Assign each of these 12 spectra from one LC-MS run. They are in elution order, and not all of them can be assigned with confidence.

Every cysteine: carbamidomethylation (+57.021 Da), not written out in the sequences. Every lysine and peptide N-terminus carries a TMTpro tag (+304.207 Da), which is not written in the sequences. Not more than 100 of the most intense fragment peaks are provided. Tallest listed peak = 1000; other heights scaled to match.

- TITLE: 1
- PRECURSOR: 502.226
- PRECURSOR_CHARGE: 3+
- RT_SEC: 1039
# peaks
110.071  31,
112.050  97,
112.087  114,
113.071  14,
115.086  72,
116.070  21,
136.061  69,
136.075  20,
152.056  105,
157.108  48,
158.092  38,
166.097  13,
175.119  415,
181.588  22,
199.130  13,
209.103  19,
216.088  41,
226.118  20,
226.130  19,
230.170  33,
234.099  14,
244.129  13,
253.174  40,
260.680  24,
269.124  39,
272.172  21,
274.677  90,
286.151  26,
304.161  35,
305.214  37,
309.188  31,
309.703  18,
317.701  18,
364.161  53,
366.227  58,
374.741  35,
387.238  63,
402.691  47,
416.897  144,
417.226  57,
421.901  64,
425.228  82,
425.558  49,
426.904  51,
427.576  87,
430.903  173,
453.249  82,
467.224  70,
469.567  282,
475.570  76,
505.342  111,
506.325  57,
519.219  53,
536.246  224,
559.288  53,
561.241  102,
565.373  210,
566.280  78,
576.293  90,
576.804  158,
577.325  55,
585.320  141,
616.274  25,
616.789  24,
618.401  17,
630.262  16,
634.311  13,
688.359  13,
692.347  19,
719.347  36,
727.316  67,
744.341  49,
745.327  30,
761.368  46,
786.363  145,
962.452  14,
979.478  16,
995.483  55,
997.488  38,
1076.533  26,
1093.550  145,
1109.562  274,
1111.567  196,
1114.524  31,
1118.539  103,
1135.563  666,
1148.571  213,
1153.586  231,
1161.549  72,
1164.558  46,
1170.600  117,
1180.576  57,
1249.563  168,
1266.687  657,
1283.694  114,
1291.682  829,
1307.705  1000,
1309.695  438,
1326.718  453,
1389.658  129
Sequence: SRS(+79.97)RS(+79.97)YER (0.50) or S(+79.97)RSRS(+79.97)YER (0.40)
Organism: Mus musculus
Peaks accounted for for the leading candidate: 175.119 y1; 304.161 y2; 467.224 y3; 274.677 b2^2; 157.108 y1-H2O; 158.092 y1-NH3; 286.151 y2-H2O; 536.246 y4-H3PO4; 692.347 y5-H3PO4; 309.188 b3-H3PO4^2; 387.238 b4-H3PO4^2; 616.789 b7-H3PO4^2; 469.567 parent-H3PO4^3; 112.087 Imm-R-NH3; 136.075 Imm-Y; 305.214 whole tag

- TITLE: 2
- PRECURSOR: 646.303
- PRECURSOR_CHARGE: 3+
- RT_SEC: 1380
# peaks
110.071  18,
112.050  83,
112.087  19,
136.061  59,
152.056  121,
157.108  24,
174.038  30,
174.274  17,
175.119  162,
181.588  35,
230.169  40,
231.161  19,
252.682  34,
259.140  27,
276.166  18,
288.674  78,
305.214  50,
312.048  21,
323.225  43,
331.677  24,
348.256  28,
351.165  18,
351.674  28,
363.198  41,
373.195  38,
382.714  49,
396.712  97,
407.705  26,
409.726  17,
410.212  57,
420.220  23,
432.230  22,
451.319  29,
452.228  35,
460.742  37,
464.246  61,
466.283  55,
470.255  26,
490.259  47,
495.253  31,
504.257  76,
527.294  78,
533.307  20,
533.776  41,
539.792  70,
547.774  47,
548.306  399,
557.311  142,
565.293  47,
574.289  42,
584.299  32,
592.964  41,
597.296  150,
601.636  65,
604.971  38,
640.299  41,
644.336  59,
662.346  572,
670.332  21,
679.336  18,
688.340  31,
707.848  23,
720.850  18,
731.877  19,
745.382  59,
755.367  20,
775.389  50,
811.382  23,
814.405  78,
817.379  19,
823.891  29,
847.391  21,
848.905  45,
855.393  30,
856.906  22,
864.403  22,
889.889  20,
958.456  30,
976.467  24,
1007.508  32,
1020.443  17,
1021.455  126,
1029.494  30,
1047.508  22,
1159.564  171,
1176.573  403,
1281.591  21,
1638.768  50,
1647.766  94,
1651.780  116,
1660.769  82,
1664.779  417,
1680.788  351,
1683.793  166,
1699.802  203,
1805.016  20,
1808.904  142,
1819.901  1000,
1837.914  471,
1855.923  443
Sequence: RDSEAGSST(+79.97)PTTSTR (0.99)
Mods: phosphorylation on T9
Monoisotopic mass: 1935.8860 Da
Organism: Mus musculus
Order not shown by the fragments: S3-E4
Peaks accounted for: 175.119 y1; 276.166 y2; 363.198 y3; 464.246 y4; 565.293 y5; 662.346 y6; 331.677 y6^2; 231.161 b1^2; 288.674 b2^2; 396.712 b4^2; 432.230 b5^2; 460.742 b6^2; 1007.508 b7; 504.257 b7^2; 547.774 b8^2; 157.108 y1-H2O; 259.140 y2-NH3; 644.336 y6-H2O; 745.382 y7-H3PO4; 373.195 y7-H3PO4^2; 976.467 y10-H3PO4; 1047.508 y11-H3PO4; 775.389 b4-NH3; 452.228 b6-NH3^2; 495.253 b7-H2O^2; 688.340 b11-H3PO4^2; 640.299 parent-H2O^3; 112.087 Imm-R-NH3; 305.214 whole tag

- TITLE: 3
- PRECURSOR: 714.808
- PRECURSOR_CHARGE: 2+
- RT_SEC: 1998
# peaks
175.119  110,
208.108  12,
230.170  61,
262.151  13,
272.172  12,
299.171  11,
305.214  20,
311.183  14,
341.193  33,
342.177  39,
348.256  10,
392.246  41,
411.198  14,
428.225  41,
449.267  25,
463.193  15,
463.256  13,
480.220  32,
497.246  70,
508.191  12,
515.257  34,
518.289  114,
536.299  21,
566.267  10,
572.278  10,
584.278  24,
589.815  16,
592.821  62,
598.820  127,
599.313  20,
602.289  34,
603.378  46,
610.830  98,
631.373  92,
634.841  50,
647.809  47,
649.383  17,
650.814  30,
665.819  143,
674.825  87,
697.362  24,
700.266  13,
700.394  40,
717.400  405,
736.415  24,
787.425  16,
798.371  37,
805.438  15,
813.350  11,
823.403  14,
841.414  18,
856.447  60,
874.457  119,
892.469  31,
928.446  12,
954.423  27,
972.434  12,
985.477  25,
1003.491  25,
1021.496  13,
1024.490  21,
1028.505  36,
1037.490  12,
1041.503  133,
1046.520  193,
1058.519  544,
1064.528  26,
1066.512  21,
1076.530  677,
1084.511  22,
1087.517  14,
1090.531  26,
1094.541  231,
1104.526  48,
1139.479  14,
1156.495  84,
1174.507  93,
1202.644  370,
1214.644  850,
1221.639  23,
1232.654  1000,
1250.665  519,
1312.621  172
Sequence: SGS(+79.97)ISSS(+79.97)PSR (0.80) or SGS(+79.97)ISSSPS(+79.97)R (0.05)
Organism: Mus musculus
Peaks accounted for for the leading candidate: 175.119 y1; 262.151 y2; 700.266 y6; 813.350 y7; 392.246 b1; 449.267 b2; 341.193 y3-H2O; 342.177 y3-NH3; 428.225 y4-H3PO4; 508.191 y4-H2O; 515.257 y5-H3PO4; 602.289 y6-H3PO4; 518.289 b3-H3PO4; 631.373 b4-H3PO4; 798.371 b5-H2O; 805.438 b6-H3PO4; 972.434 b7-H3PO4; 665.819 parent-H3PO4^2; 305.214 whole tag

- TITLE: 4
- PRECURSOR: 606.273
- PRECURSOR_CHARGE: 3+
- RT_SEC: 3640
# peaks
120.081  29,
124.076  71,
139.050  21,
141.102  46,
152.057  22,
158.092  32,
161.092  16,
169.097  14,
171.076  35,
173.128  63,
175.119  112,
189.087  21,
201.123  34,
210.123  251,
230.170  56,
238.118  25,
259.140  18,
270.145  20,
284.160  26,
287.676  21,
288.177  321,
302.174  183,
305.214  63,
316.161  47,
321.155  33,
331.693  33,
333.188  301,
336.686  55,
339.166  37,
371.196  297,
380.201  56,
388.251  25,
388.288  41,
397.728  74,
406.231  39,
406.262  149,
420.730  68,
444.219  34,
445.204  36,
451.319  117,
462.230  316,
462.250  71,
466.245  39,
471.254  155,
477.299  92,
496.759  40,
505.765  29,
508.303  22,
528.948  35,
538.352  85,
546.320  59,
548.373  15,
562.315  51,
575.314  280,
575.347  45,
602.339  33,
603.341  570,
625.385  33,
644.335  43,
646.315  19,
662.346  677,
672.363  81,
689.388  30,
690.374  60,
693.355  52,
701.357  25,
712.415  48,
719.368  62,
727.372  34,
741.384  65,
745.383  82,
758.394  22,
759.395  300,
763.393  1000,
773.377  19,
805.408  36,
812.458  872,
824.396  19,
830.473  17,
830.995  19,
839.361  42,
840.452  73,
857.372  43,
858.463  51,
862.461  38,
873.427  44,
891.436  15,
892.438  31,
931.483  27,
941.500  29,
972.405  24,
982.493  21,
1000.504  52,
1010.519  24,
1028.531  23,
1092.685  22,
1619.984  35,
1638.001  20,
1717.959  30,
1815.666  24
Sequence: TAS(+79.97)GSS(+79.97)VTSLEGTR (0.95)
Mods: phosphorylation on S3 and phosphorylation on S6
Monoisotopic mass: 1815.7977 Da
Organism: Mus musculus
Order not shown by the fragments: S3-S6, G12-T13
Peaks accounted for: 175.119 y1; 333.188 y3; 462.230 y4; 575.314 y5; 662.346 y6; 763.393 y7; 862.461 y8; 406.262 b1; 477.299 b2; 158.092 y1-NH3; 259.140 y2-NH3; 316.161 y3-NH3; 444.219 y4-H2O; 445.204 y4-NH3; 644.335 y6-H2O; 745.383 y7-H2O; 931.483 y9-H3PO4; 466.245 y9-H3PO4^2; 546.320 b3-H3PO4; 603.341 b4-H3PO4; 690.374 b5-H3PO4; 857.372 b6-H3PO4; 161.092 internal TS-CO; 171.076 internal TS-H2O; 173.128 internal VT-CO; 189.087 internal TS; 201.123 internal VT; 305.214 whole tag

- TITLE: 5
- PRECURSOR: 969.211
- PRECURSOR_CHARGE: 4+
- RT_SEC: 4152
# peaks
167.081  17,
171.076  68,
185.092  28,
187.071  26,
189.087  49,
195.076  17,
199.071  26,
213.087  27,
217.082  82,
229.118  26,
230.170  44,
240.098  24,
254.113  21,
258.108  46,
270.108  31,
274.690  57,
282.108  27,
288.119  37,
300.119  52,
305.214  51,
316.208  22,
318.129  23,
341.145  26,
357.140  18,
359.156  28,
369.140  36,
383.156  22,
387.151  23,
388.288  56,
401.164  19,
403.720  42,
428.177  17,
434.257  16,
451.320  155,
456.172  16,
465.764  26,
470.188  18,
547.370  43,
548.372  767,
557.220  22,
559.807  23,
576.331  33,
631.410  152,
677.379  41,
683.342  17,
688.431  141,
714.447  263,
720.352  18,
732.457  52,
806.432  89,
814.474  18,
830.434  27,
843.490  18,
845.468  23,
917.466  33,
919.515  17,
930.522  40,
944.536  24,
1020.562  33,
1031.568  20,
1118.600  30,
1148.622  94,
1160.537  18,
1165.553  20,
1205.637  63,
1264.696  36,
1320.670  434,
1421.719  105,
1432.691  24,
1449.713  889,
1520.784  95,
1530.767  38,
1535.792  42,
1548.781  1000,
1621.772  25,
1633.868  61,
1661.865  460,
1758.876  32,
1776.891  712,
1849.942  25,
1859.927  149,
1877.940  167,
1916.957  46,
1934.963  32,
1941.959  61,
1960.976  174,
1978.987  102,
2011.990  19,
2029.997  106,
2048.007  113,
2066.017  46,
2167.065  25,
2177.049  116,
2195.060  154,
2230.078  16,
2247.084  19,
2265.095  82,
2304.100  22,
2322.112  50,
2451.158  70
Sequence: ERTDLTQGDEVIDTTSEAGETSSTSETT(+79.97)PK (0.99)
Mods: phosphorylation on T28
Monoisotopic mass: 3872.8185 Da
Organism: Mus musculus
Order not shown by the fragments: R2-D4, A18-E26, T27-T28
Peaks accounted for: 451.320 y1; 548.372 y2; 274.690 y2^2; 830.434 y4; 434.257 b1; 806.432 b4; 403.720 b4^2; 919.515 b5; 1020.562 b6; 1148.622 b7; 1205.637 b8; 1320.670 b9; 1449.713 b10; 1548.781 b11; 1661.865 b12; 1776.891 b13; 1877.940 b14; 1978.987 b15; 2066.017 b16; 2195.060 b17; 631.410 y3-H3PO4; 316.208 y3-H3PO4^2; 732.457 y4-H3PO4; 1432.691 b10-NH3; 1530.767 b11-H2O; 1758.876 b13-H2O; 1859.927 b14-H2O; 1960.976 b15-H2O; 2048.007 b16-H2O; 2177.049 b17-H2O; 1421.719 a10; 1520.784 a11; 1633.868 a12; 1849.942 a14; 2167.065 a17; 171.076 internal TS-H2O; 187.071 internal GE; 189.087 internal TS; 199.071 internal TD-H2O; 217.082 internal TD; 229.118 internal DL; 240.098 internal EAG-H2O; 258.108 internal EAG; 270.108 internal SEA-H2O; 288.119 internal SEA; 300.119 internal DTT-H2O; 318.129 internal DTT; 359.156 internal AGET; 387.151 internal EAGE; 401.164 internal GDEV; 305.214 whole tag

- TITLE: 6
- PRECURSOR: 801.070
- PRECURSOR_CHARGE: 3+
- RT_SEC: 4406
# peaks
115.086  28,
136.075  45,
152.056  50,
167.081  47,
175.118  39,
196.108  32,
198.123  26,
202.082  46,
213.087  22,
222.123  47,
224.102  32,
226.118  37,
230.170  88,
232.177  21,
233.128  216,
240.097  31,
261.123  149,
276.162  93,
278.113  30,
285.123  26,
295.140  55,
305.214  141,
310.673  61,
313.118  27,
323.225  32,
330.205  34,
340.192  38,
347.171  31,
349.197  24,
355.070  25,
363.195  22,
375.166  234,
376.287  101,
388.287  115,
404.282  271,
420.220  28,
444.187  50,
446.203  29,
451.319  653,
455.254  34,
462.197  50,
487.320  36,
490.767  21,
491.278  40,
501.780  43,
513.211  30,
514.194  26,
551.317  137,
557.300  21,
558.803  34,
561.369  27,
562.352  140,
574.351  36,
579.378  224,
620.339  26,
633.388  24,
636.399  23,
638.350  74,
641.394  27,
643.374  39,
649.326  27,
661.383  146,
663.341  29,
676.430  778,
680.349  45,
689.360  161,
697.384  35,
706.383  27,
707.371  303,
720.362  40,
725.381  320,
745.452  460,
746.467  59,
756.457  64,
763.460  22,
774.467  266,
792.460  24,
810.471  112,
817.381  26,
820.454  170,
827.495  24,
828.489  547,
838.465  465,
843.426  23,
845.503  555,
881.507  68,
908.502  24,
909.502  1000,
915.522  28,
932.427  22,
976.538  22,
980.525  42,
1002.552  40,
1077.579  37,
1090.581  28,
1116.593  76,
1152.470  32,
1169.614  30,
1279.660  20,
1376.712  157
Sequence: VM(+15.99)SSLAPYNSSTS(+79.97)PQK (0.70) or VM(+15.99)SSLAPYNSS(+79.97)TSPQK (0.15) or VM(+15.99)SSLAPYNS(+79.97)STSPQK (0.10)
Organism: Mus musculus
Peaks accounted for for the leading candidate: 451.319 y1; 579.378 y2; 676.430 y3; 843.426 y4; 404.282 b1; 551.317 b2; 638.350 b3; 725.381 b4; 838.465 b5; 909.502 b6; 1169.614 b8; 561.369 y2-H2O; 562.352 y2-NH3; 330.205 y3-NH3^2; 745.452 y4-H3PO4; 487.320 b2-CH4SO; 574.351 b3-CH4SO; 620.339 b3-H2O; 661.383 b4-CH4SO; 707.371 b4-H2O; 774.467 b5-CH4SO; 820.454 b5-H2O; 845.503 b6-CH4SO; 376.287 a1; 697.384 a4; 810.471 a5; 881.507 a6; 198.123 internal PQ-CO; 202.082 internal NS; 226.118 internal PQ; 233.128 internal PY-CO; 261.123 internal PY; 278.113 internal YN; 375.166 internal PYN; 446.203 internal APYN; 462.197 internal PYNS; 136.075 Imm-Y; 305.214 whole tag

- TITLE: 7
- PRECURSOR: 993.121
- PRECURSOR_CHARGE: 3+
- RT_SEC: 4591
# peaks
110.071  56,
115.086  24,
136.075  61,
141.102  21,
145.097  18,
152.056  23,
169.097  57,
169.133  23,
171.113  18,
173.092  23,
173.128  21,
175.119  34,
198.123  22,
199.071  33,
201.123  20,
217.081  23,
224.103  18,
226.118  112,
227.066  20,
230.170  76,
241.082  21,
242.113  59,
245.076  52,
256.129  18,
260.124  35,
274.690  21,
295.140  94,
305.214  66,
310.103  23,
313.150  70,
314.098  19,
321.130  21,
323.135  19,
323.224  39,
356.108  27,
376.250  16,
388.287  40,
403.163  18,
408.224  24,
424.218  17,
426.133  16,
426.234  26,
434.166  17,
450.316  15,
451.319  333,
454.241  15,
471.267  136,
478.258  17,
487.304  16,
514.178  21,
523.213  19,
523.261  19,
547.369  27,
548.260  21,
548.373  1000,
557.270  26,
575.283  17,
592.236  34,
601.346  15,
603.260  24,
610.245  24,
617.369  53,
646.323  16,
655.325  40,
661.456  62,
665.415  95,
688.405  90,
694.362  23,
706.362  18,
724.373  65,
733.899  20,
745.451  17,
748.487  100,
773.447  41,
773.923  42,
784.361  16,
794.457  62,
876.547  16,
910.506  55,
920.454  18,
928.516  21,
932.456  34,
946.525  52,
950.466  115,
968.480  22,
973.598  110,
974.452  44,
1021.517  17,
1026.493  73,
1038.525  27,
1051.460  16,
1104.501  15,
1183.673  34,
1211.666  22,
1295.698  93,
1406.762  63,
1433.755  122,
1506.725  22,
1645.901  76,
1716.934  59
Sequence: SRS(+79.97)PVDSPVPASM(+15.99)FAPEPSS(+79.97)PGAAR (0.45) or SRSPVDS(+79.97)PVPASM(+15.99)FAPEPSS(+79.97)PGAAR (0.20) or SRS(+79.97)PVDSPVPASM(+15.99)FAPEPS(+79.97)SPGAAR (0.10) or S(+79.97)RSPVDSPVPASM(+15.99)FAPEPSS(+79.97)PGAAR (0.05)
Organism: Mus musculus
Peaks accounted for for the leading candidate: 175.119 y1; 471.267 y5; 1026.493 b6; 557.270 b7^2; 655.325 b9^2; 454.241 y5-NH3; 724.373 y8-H3PO4; 403.163 y8-NH3^2; 950.466 y10-H3PO4; 617.369 b3-H3PO4; 928.516 b6-H3PO4; 548.260 b7-H2O^2; 1211.666 b9-H3PO4; 646.323 b9-H2O^2; 733.899 b12-H3PO4^2; 305.214 whole tag

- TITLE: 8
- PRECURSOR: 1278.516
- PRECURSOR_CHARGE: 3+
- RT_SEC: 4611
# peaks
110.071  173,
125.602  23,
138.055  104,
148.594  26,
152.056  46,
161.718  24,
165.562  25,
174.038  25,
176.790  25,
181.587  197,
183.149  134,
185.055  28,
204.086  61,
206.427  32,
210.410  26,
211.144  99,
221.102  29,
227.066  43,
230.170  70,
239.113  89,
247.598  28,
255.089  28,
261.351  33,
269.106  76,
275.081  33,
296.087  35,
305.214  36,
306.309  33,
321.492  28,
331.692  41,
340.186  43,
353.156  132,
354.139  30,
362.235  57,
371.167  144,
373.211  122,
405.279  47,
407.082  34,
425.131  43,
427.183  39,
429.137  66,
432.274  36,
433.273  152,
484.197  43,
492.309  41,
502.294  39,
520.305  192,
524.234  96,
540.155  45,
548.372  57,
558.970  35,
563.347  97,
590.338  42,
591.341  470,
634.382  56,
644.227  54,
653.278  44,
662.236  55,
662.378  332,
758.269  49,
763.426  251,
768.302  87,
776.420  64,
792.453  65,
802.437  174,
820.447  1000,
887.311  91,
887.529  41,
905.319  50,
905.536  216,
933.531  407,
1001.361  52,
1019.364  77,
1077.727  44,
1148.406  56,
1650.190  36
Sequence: GASAATGIPLES(+79.97)DEDSNDNDNDLENENCMHTN (0.45) or GASAATGIPLESDEDS(+79.97)NDNDNDLENENCMHTN (0.45)
Organism: Mus musculus
Peaks accounted for for the leading candidate: 371.167 y3; 662.236 y5; 905.319 y7; 1019.364 y8; 1148.406 y9; 362.235 b1; 433.273 b2; 520.305 b3; 591.341 b4; 662.378 b5; 763.426 b6; 820.447 b7; 933.531 b8; 353.156 y3-H2O; 354.139 y3-NH3; 484.197 y4-H2O; 644.227 y5-H2O; 758.269 y6-H2O; 887.311 y7-H2O; 1001.361 y8-H2O; 502.294 b3-H2O; 802.437 b7-H2O; 405.279 a2; 492.309 a3; 563.347 a4; 634.382 a5; 792.453 a7; 905.536 a8; 183.149 internal IP-CO; 211.144 internal IP; 221.102 internal HT-H2O; 239.113 internal HT; 269.106 internal MH; 275.081 internal NC; 340.186 internal PLE; 429.137 internal CMH; 110.071 Imm-H; 305.214 whole tag

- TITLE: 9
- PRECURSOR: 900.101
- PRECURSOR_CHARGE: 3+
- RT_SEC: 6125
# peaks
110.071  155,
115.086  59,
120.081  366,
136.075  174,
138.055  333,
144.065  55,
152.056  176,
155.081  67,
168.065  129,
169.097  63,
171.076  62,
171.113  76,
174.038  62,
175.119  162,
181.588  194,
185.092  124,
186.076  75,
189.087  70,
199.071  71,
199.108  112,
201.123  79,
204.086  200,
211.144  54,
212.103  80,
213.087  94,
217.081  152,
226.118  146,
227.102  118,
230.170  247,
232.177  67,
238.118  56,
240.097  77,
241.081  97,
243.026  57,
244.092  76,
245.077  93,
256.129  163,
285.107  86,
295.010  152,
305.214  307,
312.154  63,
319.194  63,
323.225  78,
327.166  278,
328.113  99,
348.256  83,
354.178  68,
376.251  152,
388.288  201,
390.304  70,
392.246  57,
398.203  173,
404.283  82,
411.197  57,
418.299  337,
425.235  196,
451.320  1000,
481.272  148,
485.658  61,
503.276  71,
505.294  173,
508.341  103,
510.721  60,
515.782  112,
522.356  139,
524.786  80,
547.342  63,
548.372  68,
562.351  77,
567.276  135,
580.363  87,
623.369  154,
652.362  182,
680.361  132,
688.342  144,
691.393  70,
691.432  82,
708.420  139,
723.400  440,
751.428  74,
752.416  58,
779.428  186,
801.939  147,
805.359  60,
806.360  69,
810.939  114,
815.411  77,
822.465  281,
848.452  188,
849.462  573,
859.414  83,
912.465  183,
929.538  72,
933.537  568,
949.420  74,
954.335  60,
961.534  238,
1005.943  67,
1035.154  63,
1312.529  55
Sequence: M(+15.99)DLVS(+79.97)LSEESVMQPEGDK (0.95)
Mods: oxidation on M1 and phosphorylation on S5
Monoisotopic mass: 2697.2775 Da
Organism: Mus musculus
Order not shown by the fragments: M1-D2, S5-Q13, G16-D17
Peaks accounted for: 451.320 y1; 623.369 y3; 752.416 y4; 849.462 y5; 425.235 y5^2; 567.276 b2; 680.361 b3; 779.428 b4; 503.276 b2-CH4SO; 848.452 b5-H3PO4; 961.534 b6-H3PO4; 652.362 a3; 305.214 whole tag

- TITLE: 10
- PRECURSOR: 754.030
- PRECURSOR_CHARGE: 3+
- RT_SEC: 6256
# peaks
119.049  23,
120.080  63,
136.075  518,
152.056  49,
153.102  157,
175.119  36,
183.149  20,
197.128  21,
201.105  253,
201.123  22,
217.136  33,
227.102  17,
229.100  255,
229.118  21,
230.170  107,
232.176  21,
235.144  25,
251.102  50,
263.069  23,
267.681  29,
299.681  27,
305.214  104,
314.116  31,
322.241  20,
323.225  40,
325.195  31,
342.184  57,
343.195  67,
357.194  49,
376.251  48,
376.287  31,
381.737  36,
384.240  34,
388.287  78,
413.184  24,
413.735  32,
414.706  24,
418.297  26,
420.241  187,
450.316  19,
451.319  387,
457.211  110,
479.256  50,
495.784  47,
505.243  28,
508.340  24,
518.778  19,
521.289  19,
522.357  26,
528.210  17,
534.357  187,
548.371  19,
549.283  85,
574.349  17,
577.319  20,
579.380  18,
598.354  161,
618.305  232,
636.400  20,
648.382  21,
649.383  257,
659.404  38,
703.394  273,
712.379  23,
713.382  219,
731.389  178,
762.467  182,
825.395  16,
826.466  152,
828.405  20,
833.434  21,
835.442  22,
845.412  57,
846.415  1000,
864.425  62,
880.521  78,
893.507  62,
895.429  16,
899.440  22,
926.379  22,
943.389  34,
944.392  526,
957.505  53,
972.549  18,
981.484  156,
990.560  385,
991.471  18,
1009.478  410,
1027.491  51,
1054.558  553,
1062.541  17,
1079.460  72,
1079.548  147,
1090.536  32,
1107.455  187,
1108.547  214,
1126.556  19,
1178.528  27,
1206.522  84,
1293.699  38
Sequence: DES(+79.97)IDYVPMLDM(+15.99)K (0.99)
Mods: phosphorylation on S3 and oxidation on M12
Monoisotopic mass: 2259.0701 Da
Organism: Mus musculus
Order not shown by the fragments: S3-D5
Peaks accounted for: 451.319 y1; 598.354 y2; 299.681 y2^2; 713.382 y3; 357.194 y3^2; 826.466 y4; 413.735 y4^2; 957.505 y5; 479.256 y5^2; 1054.558 y6; 577.319 y7^2; 420.241 b1; 549.283 b2; 944.392 b5; 1107.455 b6; 1206.522 b7; 534.357 y2-CH4SO; 267.681 y2-CH4SO^2; 649.383 y3-CH4SO; 325.195 y3-CH4SO^2; 762.467 y4-CH4SO; 381.737 y4-CH4SO^2; 893.507 y5-CH4SO; 990.560 y6-CH4SO; 518.778 y6-H2O^2; 618.305 b3-H3PO4; 731.389 b4-H3PO4; 846.415 b5-H3PO4; 926.379 b5-H2O; 1009.478 b6-H3PO4; 1108.547 b7-H3PO4; 521.289 a2; 1079.460 a6; 1178.528 a7; 197.128 internal VP; 201.105 internal PM-CO; 201.123 internal ID-CO; 229.100 internal PM; 229.118 internal ID; 263.069 internal DM(+15.99); 342.184 internal PML; 457.211 internal PMLD; 136.075 Imm-Y; 305.214 whole tag

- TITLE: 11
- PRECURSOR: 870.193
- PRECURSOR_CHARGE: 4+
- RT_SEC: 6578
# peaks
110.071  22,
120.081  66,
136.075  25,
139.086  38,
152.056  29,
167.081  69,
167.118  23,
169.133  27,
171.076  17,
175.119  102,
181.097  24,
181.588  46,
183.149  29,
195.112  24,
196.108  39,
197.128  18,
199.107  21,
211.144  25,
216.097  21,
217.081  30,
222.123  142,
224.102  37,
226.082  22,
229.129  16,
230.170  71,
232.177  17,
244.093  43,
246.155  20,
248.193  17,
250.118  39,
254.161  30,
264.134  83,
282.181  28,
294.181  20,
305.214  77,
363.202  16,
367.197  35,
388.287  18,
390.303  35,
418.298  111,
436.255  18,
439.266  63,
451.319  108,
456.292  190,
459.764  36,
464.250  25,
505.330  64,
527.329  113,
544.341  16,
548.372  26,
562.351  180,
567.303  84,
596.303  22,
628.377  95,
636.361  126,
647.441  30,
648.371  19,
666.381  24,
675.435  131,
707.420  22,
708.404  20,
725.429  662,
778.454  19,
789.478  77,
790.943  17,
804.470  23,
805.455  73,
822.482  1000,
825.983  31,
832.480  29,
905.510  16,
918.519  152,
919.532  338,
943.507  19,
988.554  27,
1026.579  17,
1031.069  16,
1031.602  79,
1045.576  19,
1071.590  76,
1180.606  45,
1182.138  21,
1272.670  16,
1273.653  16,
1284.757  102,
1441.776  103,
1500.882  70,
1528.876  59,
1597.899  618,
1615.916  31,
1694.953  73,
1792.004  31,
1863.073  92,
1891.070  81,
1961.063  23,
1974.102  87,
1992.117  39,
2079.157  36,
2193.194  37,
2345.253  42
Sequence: LSGINEIPRPFS(+79.97)PPVTSNTS(+79.97)PPPTAPLAR (0.50) or LSGINEIPRPFSPPVTS(+79.97)NTS(+79.97)PPPTAPLAR (0.20) or LSGINEIPRPFSPPVT(+79.97)SNTS(+79.97)PPPTAPLAR (0.20)
Organism: Mus musculus
Peaks accounted for for the leading candidate: 175.119 y1; 246.155 y2; 456.292 y4; 527.329 y5; 628.377 y6; 725.429 y7; 822.482 y8; 919.532 y9; 418.298 b1; 505.330 b2; 562.351 b3; 675.435 b4; 789.478 b5; 918.519 b6; 1031.602 b7; 1284.757 b9; 1528.876 b11; 229.129 y2-NH3; 439.266 y4-NH3; 707.420 y7-H2O; 708.404 y7-NH3; 804.470 y8-H2O; 805.455 y8-NH3; 988.554 y10-H3PO4; 544.341 b3-H2O; 1597.899 b12-H3PO4; 1694.953 b13-H3PO4; 1792.004 b14-H3PO4; 1891.070 b15-H3PO4; 1992.117 b16-H3PO4; 2079.157 b17-H3PO4; 2193.194 b18-H3PO4; 390.303 a1; 647.441 a4; 1500.882 a11; 167.118 internal PP-CO; 169.133 internal PV-CO; 181.097 internal PT-H2O; 183.149 internal IP-CO; 195.112 internal PP; 197.128 internal PV; 199.107 internal PT; 211.144 internal IP; 216.097 internal NT; 226.082 internal NE-H2O; 244.093 internal NE; 254.161 internal PR; 282.181 internal APL; 294.181 internal PPV; 367.197 internal PPTA; 464.250 internal PPPTA; 596.303 internal PPVTSN; 120.081 Imm-F; 305.214 whole tag

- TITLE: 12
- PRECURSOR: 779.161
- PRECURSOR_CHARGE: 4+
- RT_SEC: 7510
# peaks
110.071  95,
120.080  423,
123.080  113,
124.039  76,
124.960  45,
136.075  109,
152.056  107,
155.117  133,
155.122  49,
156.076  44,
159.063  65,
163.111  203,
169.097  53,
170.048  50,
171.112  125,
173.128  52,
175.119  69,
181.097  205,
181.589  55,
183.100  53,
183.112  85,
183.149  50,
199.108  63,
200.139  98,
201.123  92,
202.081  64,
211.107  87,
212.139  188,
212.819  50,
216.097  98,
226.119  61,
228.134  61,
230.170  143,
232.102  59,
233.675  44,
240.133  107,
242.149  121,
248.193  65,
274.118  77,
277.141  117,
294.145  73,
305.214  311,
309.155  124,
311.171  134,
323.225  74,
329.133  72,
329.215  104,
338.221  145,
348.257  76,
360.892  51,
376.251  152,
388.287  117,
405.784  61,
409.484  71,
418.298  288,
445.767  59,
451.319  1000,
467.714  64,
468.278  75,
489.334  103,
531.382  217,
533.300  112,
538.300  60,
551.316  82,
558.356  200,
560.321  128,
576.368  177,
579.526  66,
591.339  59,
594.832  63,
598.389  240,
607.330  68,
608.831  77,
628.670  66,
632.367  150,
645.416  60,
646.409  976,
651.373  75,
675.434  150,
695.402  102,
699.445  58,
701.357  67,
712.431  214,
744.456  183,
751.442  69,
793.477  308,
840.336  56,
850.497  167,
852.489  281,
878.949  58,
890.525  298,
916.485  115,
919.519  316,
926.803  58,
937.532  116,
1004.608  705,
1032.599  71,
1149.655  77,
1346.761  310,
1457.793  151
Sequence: LLDFGSLS(+79.97)NLQVTQPTVGM(+15.99)NFK (0.80) or LLDFGS(+79.97)LSNLQVTQPTVGM(+15.99)NFK (0.15)
Organism: Mus musculus
Peaks accounted for for the leading candidate: 451.319 y1; 598.389 y2; 712.431 y3; 916.485 y5; 607.330 y8^2; 418.298 b1; 531.382 b2; 646.409 b3; 793.477 b4; 850.497 b5; 937.532 b6; 695.402 y3-NH3; 852.489 y5-CH4SO; 1149.655 y8-CH4SO; 919.519 b6-H2O; 1032.599 b7-H2O; 1346.761 b10-H3PO4; 120.080 Imm-F; 305.214 whole tag

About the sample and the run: The biological material was derived from Mus musculus. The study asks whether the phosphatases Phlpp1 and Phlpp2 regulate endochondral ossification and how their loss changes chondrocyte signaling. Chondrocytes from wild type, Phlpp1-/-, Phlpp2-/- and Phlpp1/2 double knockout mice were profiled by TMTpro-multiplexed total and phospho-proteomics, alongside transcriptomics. Experimental condition: material: chondrocytes; extract: phosphopeptide enriched (Fe-NTA); fraction: 03. The proteins were cleaved with trypsin. The instrument in this experiment was Orbitrap Fusion Lumos.